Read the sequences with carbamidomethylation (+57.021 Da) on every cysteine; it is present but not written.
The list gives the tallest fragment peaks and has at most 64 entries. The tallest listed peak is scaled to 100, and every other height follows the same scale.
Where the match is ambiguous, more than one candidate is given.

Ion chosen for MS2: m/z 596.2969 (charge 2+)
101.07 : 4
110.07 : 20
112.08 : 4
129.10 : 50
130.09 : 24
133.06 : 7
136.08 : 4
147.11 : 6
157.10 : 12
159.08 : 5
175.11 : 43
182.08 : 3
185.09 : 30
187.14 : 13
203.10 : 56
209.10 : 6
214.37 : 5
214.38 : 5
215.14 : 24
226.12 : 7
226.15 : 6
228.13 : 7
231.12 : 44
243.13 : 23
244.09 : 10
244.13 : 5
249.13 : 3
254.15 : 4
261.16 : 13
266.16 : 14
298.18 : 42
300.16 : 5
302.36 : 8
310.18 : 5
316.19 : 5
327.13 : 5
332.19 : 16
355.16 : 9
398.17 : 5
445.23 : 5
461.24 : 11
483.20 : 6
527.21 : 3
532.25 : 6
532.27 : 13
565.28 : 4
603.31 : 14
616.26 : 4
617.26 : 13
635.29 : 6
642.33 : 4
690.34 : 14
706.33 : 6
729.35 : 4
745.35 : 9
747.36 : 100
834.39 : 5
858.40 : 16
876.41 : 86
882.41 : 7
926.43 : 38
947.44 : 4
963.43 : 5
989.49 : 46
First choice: TTIEGSAAEANK, probability 0.99
Chemical formula: C48H82N14O21 | Monoisotopic mass: 1190.5779 Da | Error: +1.1 ppm | Matched intensity: 68% | Bonds covered: 10 of 11 | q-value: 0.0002 | Neutral mass: 1190.579 Da | Cleavage: one end was not made by the enzyme
Interpreted peaks: 147.11 = y1 | 261.16 = y2 | 332.19 = y3 | 461.24 = y4 | 532.27 = y5 | 603.31 = y6 | 690.34 = y7 | 747.36 = y8 | 876.41 = y9 | 989.49 = y10 | 203.10 = b2 | 316.19 = b3 | 445.23 = b4 | 129.10 = y1-H2O | 130.09 = y1-NH3 | 244.13 = y2-NH3 | 729.35 = y8-H2O | 858.40 = y9-H2O | 185.09 = b2-H2O | 298.18 = b3-H2O | 175.11 = a2 | 159.08 = int(SA) | 187.14 = int(TI-CO) | 215.14 = int(TI) | 243.13 = int(IE) | 300.16 = int(IEG)

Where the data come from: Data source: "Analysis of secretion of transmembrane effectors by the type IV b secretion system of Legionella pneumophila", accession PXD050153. The sample was prepared from Legionella pneumophila. Enzyme: trypsin. The instrument was Q Exactive, and the fragmentation method was HCD.